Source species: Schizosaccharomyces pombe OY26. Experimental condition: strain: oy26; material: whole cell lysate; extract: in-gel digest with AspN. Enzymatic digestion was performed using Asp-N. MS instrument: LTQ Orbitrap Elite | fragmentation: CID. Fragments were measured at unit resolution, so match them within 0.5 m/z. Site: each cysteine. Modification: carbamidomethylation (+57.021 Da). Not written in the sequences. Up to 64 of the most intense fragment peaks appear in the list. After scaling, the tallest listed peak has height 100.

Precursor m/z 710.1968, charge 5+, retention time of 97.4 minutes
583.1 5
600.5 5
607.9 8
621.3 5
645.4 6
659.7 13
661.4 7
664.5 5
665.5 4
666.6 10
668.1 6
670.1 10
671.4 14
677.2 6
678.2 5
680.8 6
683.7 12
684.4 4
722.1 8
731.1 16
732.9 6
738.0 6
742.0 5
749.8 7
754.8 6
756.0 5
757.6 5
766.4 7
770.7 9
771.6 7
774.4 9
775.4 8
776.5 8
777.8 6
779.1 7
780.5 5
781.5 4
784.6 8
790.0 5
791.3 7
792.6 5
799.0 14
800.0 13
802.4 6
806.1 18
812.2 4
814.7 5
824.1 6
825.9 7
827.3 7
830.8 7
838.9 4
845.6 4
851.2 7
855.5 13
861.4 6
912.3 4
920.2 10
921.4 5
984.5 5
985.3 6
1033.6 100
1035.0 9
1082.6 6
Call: DSKGVLIAKTAEGLVPEEIHEIMALKEKRASIA, probable, 90%
Modifications: none
Molecular formula: C156H268N42O49S
Intensity explained: 8%
Protein match: NADP-specific glutamate dehydrogenase (gdh1, P78804)
Position in protein: 251-283
Taxon: Schizosaccharomyces pombe
Measured neutral mass: 3545.948 Da
Residues whose order the peaks leave open: D1-A8, K9-E17, E18-I19, H20-K26, K28-A33
Fragment ions:
- y(6)+, 645.4
- y(7)+, 774.4
- b(8)+, 784.6
- y(14)++, 799.0
- y(16)++, 920.2